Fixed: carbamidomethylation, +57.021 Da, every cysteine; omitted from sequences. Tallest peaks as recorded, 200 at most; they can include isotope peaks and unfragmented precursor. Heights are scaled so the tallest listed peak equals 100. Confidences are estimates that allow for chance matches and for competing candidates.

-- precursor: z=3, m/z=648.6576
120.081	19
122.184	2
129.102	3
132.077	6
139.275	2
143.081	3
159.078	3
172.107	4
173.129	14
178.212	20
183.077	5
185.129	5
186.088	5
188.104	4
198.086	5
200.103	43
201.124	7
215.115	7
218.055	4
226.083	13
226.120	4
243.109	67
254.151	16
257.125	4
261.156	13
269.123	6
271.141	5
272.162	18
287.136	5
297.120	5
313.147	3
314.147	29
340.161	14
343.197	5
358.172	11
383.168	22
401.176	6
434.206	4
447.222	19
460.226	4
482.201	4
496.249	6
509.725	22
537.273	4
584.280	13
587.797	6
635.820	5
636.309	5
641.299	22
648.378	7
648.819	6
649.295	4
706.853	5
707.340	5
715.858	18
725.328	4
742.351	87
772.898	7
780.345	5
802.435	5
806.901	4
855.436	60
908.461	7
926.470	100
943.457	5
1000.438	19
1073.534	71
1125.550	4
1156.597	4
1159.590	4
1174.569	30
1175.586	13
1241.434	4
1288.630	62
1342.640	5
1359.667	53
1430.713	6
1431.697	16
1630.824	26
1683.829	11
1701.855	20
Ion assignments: y2 at 261.16, y4 at 447.22, y5 at 584.28, y6 at 641.30, y7 at 742.35, y8 at 855.44, y9 at 926.47, y10 at 1073.53, y10²⁺ at 537.27, y11²⁺ at 587.80, y12 at 1288.63, y13 at 1359.67, y14 at 1430.71, y14²⁺ at 715.86, y16 at 1630.82, y17 at 1701.86, b2 at 243.11, b3 at 314.15, b4 at 401.18, b17 at 1683.83, y1-H2O at 129.10, y7-NH3 at 725.33, y9-H2O at 908.46, y12-H2O²⁺ at 635.82, y12-NH3²⁺ at 636.31, y13-NH3 at 1342.64, y14-H2O²⁺ at 706.85, y14-NH3²⁺ at 707.34, y16-H2O²⁺ at 806.90, b2-NH3 at 226.08, b3-NH3 at 297.12, b4-H2O at 383.17, b5-H2O at 496.25, a2 at 215.12, int(AA) at 143.08, int(AS) at 159.08, int(QA-CO) at 172.11, int(SL-CO) at 173.13, int(LA) at 185.13, int(AN) at 186.09, int(QA) at 200.10, int(SL) at 201.12, int(ASL-H2O) at 254.15, int(AAN) at 257.13, int(QAS-H2O) at 269.12, int(ASL) at 272.16, int(QAS) at 287.14, int(ASLA) at 343.20, int(AANT) at 358.17, int(ANTF) at 434.21, Imm-F at 120.08
Potential peptides:
1. [Carbamyl]-AQASLAANTFAITGHGENK (likely)

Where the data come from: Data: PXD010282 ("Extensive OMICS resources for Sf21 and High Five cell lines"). The study's record names Spodoptera frugiperda and Trichoplusia ni. Experimental condition: strain: High Five; material: cells; extract: tryptic peptides, high pH reversed-phase prefractionated; method: MaxQuant Andromeda peak list, HCD FTMS. Cleavage enzyme: trypsin. Charge deconvolution was applied to those fragments whose charge was readable.